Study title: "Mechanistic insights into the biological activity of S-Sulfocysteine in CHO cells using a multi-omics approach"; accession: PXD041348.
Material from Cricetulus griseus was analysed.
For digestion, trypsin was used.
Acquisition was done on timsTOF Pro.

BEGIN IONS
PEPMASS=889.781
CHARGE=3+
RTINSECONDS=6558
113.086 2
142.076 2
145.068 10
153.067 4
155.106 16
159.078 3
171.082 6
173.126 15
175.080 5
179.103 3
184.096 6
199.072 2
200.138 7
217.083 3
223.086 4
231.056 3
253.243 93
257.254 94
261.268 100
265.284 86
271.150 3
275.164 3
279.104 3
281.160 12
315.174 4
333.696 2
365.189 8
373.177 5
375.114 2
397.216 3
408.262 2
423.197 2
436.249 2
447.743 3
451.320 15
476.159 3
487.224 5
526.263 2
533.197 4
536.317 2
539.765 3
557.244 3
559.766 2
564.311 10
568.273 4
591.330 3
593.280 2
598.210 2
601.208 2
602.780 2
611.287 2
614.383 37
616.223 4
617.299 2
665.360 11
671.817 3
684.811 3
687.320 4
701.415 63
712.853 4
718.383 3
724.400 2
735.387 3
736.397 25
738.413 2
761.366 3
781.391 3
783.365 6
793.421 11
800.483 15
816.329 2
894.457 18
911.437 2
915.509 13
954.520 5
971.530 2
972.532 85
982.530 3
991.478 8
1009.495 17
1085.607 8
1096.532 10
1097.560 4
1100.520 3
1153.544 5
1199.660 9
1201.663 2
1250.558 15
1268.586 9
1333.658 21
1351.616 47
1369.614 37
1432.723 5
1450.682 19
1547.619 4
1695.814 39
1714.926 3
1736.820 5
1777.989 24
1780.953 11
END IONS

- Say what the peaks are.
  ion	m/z
y1	451.320
y2	614.383
y3	701.415
y4	800.483
y5	915.509
y6	972.532
y7	1085.607
y8	1199.660
b1	436.249
b2	564.311
b3	665.360
b4	736.397
b5	793.421
b6	894.457
b7	1009.495
b8	1096.532
b9	1153.544
b10	1268.586
b11	1369.614
b14	1695.814
y6-H2O	954.520
y8-H2O++	591.330
b4-H2O	718.383
b7-H2O	991.478
b10-H2O	1250.558
b11-H2O	1351.616
b12-H2O	1450.682
a1	408.262
a2	536.317
internal-GT	159.078
internal-TD-H2O	199.072
internal-TD	217.083
internal-DSGD	375.114

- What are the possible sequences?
  [TMTpro]-MQTAGTDSGDTVNIGDVSYK[TMTpro] (0.99)

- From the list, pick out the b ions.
  b1, b2, b3, b4, b5, b6, b7, b8, b9, b10, b11 and b14.